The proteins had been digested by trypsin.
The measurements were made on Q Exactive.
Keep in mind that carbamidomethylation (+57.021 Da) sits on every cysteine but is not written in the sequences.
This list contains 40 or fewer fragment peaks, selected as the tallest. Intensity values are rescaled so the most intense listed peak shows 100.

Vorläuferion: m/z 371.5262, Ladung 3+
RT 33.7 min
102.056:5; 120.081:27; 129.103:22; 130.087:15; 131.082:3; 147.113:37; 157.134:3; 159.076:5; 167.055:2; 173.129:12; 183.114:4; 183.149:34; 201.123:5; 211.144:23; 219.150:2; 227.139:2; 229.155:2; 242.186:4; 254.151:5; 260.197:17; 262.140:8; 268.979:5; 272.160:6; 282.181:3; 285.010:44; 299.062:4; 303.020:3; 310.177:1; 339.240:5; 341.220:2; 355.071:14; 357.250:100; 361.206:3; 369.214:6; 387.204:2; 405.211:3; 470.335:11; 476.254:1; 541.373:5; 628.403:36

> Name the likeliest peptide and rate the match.
#1 KEFAEFVDK - 99%

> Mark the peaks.
147.113,y1 +K
262.140,y2 +D
361.206,y3 +V
405.211,b3 +KEF
476.254,b4 +A
129.103,y1-H2O
130.087,y1-NH3
387.204,b3-H2O
102.056,immonium E
120.081,immonium F

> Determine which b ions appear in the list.
b3 and b4.